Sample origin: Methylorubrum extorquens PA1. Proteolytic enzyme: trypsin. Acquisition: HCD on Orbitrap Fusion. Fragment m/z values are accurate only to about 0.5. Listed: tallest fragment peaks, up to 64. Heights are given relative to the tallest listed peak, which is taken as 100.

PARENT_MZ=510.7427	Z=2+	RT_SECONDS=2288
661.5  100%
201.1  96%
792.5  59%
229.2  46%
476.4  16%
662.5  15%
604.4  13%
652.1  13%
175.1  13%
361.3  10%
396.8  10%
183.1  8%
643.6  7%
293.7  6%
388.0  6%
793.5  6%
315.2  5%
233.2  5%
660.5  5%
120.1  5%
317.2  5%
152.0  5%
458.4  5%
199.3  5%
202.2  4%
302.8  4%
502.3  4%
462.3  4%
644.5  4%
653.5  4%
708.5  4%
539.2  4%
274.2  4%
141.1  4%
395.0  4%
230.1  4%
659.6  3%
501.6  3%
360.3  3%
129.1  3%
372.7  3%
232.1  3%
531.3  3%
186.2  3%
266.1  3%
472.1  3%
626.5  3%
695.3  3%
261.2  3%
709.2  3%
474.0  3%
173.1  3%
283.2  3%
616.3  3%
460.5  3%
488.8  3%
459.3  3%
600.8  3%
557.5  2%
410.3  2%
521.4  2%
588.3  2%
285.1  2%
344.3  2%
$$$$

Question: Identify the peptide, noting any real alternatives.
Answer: DLMGQDSVR (99%)

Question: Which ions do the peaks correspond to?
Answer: 661.5 y6, 201.1 a2, 792.5 y7, 229.2 b2, 476.4 y4, 662.5 y6 isotope, 604.4 y5, 175.1 y1, 361.3 y3, 396.8 y7++, 793.5 y7 isotope, 458.4 y4-H2O, 360.3 b3, 344.3 y3-NH3

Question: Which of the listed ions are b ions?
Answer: b2 and b3.

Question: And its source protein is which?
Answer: Protein translocase subunit SecA (secA, B7KUB4), residues 698 to 706.

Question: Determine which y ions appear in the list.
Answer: y1, y3, y4, y5, y6 and y7.